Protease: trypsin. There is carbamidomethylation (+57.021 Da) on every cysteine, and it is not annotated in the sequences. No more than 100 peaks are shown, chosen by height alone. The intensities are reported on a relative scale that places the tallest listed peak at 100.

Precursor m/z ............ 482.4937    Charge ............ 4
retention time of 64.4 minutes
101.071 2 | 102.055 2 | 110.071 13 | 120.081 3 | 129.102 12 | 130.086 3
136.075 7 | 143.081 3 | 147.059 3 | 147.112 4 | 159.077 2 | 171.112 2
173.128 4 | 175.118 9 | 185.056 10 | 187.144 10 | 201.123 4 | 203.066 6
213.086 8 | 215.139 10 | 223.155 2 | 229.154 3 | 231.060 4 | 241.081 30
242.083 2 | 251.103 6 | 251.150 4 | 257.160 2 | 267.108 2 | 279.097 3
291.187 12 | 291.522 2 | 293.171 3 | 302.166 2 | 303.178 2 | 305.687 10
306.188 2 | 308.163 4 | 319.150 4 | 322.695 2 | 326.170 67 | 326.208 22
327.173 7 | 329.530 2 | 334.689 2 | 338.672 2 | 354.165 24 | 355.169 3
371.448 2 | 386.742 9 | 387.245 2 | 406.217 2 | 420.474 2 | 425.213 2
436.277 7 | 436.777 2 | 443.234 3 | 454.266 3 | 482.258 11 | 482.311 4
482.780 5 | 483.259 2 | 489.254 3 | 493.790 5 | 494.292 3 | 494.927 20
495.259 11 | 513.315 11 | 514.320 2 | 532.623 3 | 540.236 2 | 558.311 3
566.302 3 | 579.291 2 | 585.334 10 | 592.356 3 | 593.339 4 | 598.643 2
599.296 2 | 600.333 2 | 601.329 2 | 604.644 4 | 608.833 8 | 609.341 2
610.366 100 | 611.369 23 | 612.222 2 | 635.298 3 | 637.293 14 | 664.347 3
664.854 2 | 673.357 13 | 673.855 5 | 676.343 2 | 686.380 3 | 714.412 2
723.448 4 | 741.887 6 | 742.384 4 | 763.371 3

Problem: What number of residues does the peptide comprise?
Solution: It contains 16 residues.

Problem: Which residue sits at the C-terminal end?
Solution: Arginine [R].

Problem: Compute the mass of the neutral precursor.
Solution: 1925.946 Da, the result of (m/z minus 1.00728) times 4.

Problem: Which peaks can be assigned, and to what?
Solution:
175.118: y1 +R
322.695: y5^2
386.742: y6^2 +K
436.277: y7^2 +V
291.187: y7^3
493.790: y8^2 +D
329.530: y8^3
558.311: y9^2 +E
608.833: y10^2 +T
673.357: y11^2 +E
741.887: y12^2 +H
494.927: y12^3
532.623: y13^3 +L
566.302: y14^3 +T
604.644: y15^3 +D
231.060: b2 +DD
664.347: y11-H2O^2
203.066: a2
102.055: imm E
110.071: imm H
291.522: y7^3 13C
387.245: y6^2 13C
436.777: y7^2 13C
494.292: y8^2 13C
495.259: y12^3 13C
609.341: y10^2 13C
664.854: y11-H2O^2 13C
673.855: y11^2 13C
742.384: y12^2 13C

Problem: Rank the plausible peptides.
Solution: DDTLHETEDVKEAIRR
Est. probability: 0.99
Next best: none in contention